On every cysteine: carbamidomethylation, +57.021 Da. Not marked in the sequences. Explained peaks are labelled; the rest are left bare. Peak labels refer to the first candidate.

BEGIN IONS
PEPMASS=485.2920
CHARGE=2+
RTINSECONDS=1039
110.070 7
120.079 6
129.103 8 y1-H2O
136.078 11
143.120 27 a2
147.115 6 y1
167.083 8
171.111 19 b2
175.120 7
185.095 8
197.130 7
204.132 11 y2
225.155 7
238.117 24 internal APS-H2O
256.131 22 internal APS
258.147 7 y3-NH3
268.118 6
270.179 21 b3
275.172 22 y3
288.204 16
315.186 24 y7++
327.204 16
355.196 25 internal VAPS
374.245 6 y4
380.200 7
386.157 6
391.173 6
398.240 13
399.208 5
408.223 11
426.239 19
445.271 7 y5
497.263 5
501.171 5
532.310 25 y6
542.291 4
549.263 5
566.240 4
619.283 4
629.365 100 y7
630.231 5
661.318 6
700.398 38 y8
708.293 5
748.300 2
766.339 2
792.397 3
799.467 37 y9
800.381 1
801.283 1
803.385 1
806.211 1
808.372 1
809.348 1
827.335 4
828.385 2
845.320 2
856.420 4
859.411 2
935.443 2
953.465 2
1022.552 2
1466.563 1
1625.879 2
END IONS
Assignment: AVVAPSAVAGK (confidence 99%)
Modifications: none
Chemical formula: C43H76N12O13
Calculated monoisotopic mass: 968.5655 Da
Error: +4.1 ppm
Share of listed intensity explained: 64%
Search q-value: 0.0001
Taxon: Oryctolagus cuniculus

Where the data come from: The analysed material came from Oryctolagus cuniculus cuniculus. Conditions of this sample: strain: paternal line R; material: spermatozoa. The proteins underwent trypsin digestion. Tandem mass spectra were obtained on TripleTOF 5600.